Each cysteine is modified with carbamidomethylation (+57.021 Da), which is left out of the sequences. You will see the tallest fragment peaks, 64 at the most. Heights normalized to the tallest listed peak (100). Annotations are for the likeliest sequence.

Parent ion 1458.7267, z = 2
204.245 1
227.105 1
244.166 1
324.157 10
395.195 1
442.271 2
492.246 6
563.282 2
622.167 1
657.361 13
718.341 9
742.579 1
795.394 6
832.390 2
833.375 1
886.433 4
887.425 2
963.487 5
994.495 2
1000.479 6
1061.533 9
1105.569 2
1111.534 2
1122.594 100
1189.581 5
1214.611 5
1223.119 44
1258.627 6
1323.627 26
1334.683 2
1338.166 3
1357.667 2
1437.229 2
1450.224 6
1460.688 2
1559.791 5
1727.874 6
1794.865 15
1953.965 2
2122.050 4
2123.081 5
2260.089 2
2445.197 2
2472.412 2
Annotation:
227.105  int(PE)
244.166  y2
324.157  int(PPE)
395.195  int(APPE)
442.271  y4
492.246  int(PPEPA)
563.282  int(PAPEPA)
657.361  y6
795.394  b8
963.487  b10
1061.533  y20(2+)
1105.569  y10-17
1122.594  y10
1189.581  b12
1214.611  y23-17(2+)
1223.119  y23(2+)
1258.627  y24(2+)
1334.683  y12
1357.667  b14
1450.224  prec-17(2+)
1559.791  y14
1727.874  y16
1794.865  b18
1953.965  y18
2122.050  y20
2260.089  b22
2445.197  y23
Candidate peptides:
* LESAAPPEPAPEPAPQPDPRPDSQPTPK: 90%
Calculated mass: 2915.4301 Da; Precursor mass error: +3.0 ppm; Share of listed intensity explained: 79%; Bonds covered: 11 of 27; Protein's organism: Homo sapiens

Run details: Source species: Homo sapiens. Proteolytic enzyme: trypsin. Ions fragmented via HCD.